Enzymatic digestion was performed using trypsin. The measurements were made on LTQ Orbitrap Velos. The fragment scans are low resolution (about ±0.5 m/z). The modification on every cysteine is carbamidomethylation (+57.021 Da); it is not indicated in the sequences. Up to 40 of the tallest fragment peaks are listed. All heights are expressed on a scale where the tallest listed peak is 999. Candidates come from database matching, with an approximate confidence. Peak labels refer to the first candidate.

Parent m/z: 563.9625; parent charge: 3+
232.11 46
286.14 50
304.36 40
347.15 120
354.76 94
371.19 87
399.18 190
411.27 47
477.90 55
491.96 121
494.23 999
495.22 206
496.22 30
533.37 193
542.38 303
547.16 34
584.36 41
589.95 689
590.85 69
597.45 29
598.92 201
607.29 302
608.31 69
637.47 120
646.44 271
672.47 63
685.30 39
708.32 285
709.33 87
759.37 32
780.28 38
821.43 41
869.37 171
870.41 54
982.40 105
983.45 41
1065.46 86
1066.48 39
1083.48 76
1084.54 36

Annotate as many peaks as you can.
232.11 (y2 +GR), 347.15 (y3 +D), 494.23 (y4 +F), 607.29 (y5 +L), 304.36 (y5^2), 708.32 (y6 +T), 354.76 (y6^2), 821.43 (y7 +I), 411.27 (y7^2), 547.16 (y10^2 +SGQ), 646.44 (y12^2 +PT), 286.14 (b3 +LGD), 399.18 (b4 +L), 869.37 (b9), 982.40 (b10 +I), 491.96 (b10^2), 1083.48 (b11 +T), 542.38 (b11^2), 598.92 (b12^2 +L), 672.47 (b13^2 +F), 637.47 (y12-H2O^2), 1065.46 (b11-H2O), 533.37 (b11-H2O^2), 589.95 (b12-H2O^2), 371.19 (b8^2 or a4), 495.22 (y4 iso1), 608.31 (y5 iso1), 709.33 (y6 iso1), 870.41 (b9 iso1), 983.45 (b10 iso1), 1084.54 (b11 iso1)

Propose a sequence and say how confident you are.
LGDLPTSGQITLFDGR - 99%

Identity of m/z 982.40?
You are looking at b10 at m/z 982.40, which corresponds to the first 10 residues (LGDLPTSGQI), charge 1+.